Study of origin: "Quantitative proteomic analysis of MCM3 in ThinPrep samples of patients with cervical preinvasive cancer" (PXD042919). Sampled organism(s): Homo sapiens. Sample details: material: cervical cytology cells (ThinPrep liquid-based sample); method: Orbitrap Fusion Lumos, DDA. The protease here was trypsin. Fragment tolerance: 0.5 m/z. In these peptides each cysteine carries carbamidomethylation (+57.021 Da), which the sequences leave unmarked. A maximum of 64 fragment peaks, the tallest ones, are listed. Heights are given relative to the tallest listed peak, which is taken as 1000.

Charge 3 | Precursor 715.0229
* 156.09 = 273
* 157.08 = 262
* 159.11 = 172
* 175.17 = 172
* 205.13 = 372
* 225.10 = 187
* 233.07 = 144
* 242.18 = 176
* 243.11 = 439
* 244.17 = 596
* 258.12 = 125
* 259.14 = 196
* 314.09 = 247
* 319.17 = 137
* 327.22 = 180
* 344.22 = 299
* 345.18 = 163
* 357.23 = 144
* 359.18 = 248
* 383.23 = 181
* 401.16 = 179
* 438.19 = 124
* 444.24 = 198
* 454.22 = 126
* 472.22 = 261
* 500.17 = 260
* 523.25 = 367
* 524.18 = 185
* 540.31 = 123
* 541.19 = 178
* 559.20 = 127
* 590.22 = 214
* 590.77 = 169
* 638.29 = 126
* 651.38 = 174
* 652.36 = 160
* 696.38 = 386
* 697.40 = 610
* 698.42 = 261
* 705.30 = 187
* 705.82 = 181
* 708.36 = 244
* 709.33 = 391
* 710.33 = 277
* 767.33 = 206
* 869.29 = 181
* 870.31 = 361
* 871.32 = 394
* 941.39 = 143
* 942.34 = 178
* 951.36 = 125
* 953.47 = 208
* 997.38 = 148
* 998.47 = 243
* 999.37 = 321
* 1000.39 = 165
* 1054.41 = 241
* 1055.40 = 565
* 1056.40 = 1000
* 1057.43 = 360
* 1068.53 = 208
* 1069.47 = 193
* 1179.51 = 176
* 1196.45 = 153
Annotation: {"523.25": "y4", "638.29": "y5", "767.33": "y6", "953.47": "y8", "1068.53": "y9", "1196.45": "y10", "951.36": "y16²⁺", "242.18": "b2", "999.37": "b17²⁺", "359.18": "y3-NH3", "225.10": "b2-NH3", "709.33": "parent-H2O³⁺"}
Possible peptides: {"LQSELKTM(+15.99)QDSVEDFKTK": 0.99}
Mods: oxidation on M8; Elemental formula: C91H151N23O34S; Calculated mass: 2142.0515 Da; Mass error: -2.1 ppm; Explained intensity: 17%; Protein's organism: Homo sapiens